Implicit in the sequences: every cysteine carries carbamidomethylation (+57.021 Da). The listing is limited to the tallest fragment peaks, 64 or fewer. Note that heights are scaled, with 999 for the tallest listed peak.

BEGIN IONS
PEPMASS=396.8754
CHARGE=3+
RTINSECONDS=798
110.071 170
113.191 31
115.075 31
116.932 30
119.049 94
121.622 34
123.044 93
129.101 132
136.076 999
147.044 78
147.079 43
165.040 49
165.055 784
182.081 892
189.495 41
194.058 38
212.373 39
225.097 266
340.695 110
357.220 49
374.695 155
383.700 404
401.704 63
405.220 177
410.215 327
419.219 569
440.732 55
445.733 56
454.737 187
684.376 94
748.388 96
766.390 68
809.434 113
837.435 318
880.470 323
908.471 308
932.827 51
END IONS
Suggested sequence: SHGRVGATAAVY - 90%
Chemical formula: C51H81N17O16; Precursor mass error: -0.3 ppm; Matched intensity: 71%; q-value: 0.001; Termini: one end was not made by the enzyme
Matched peaks: immonium H (110.071), immonium Y (136.076), y1 (182.081), b2 (225.097), b8-H2O++ (374.695), b8++ (383.700), b9-H2O++ (410.215), b9++ (419.219), b10-H2O++ (445.733), b10++ (454.737), b8-H2O (748.388), b8 (766.390), a9 (809.434), b9 (837.435), a10 (880.470), b10 (908.471)

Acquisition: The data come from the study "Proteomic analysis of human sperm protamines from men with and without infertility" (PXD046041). Sampled organism(s): Homo sapiens. Conditions of this sample: material: sperm; extract: acid-extracted protamines, gel bands of protamine 1 and 2. Enzyme: chymotrypsin. Instrument: Orbitrap Fusion Lumos.